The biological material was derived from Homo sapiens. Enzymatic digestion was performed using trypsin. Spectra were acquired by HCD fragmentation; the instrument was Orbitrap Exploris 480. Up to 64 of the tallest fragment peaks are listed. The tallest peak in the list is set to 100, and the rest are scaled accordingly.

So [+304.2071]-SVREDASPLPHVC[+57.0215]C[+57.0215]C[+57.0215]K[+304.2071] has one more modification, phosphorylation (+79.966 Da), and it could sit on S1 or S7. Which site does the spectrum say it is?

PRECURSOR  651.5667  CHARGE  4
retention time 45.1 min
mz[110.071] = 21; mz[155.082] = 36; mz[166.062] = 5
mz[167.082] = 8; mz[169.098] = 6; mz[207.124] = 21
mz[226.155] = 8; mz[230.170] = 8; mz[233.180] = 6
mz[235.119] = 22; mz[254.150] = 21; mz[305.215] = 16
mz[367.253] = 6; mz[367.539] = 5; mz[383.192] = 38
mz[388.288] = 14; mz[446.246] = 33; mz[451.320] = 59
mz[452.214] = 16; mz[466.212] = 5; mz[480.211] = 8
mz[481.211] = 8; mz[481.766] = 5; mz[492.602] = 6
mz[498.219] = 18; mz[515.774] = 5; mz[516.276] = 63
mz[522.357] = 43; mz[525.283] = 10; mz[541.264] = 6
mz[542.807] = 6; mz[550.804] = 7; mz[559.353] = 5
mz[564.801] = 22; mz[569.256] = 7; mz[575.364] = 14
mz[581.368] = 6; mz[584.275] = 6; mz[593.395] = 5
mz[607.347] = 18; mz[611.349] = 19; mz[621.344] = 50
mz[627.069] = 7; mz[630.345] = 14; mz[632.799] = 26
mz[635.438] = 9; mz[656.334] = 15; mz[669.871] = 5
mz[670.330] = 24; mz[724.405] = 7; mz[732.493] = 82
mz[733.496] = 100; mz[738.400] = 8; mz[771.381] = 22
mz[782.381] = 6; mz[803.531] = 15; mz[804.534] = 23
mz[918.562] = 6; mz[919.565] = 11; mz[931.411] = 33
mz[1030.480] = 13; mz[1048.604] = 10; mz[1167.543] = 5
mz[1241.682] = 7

b5^2 at 446.246 and b6^2 at 481.766 will fit S7 but will not fit S1. The site is S7, and the peptide is written [+304.2071]-SVREDAS[+79.9663]PLPHVC[+57.0215]C[+57.0215]C[+57.0215]K[+304.2071].

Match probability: 0.99
Ions assigned: immonium H at 110.071; intact tag at 305.215; b5^2 at 446.246; y1 at 451.320; y4^2 at 466.212; b6^2 at 481.766; b7-98^2 at 516.276; b8-98^2 at 564.801; y6^2 at 584.275; y2 at 611.349; b9-98^2 at 621.344; prec-98^4 at 627.069; y7^2 at 632.799; b10-98^2 at 669.871; b9^2 at 670.330; b11-98^2 at 738.400; y3 at 771.381; y4 at 931.411; y5 at 1030.480; y6 at 1167.543; b9-98 at 1241.682